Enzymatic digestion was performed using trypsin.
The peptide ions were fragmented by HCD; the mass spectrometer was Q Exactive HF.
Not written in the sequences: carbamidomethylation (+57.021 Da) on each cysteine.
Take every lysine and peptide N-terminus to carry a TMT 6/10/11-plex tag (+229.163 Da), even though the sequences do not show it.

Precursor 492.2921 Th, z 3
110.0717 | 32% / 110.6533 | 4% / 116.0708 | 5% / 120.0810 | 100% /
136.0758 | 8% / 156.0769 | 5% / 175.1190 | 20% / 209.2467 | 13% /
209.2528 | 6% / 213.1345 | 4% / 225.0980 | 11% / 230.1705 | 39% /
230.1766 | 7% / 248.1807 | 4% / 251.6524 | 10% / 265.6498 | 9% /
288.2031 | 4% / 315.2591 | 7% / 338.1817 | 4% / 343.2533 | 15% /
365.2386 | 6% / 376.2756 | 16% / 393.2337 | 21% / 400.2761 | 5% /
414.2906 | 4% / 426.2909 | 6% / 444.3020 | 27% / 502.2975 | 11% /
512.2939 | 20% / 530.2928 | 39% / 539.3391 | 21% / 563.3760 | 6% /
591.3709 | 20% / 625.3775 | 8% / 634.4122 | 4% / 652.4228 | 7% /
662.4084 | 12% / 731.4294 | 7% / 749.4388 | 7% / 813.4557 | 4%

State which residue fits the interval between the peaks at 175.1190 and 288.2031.
gap=113.0841; residue=leucine or isoleucine (L/I); residue mass=113.0841

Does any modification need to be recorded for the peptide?
Nope.

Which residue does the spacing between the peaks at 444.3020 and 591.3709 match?
The observed gap, 147.0689, agrees with the residue mass of phenylalanine (F), 147.0684.

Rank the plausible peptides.
LTFASTLSHLR, 99%

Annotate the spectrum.
110.0717	immonium H
120.0810	immonium F
175.1190	y1
213.1345	y3^2
225.0980	internal-SH
230.1705	whole tag
288.2031	y2
315.2591	a1
338.1817	internal-LSH
343.2533	b1
426.2909	b2-H2O
444.3020	b2
512.2939	y4
563.3760	a3
591.3709	b3
625.3775	y5
634.4122	a4
662.4084	b4
731.4294	b5-H2O
749.4388	b5
813.4557	y7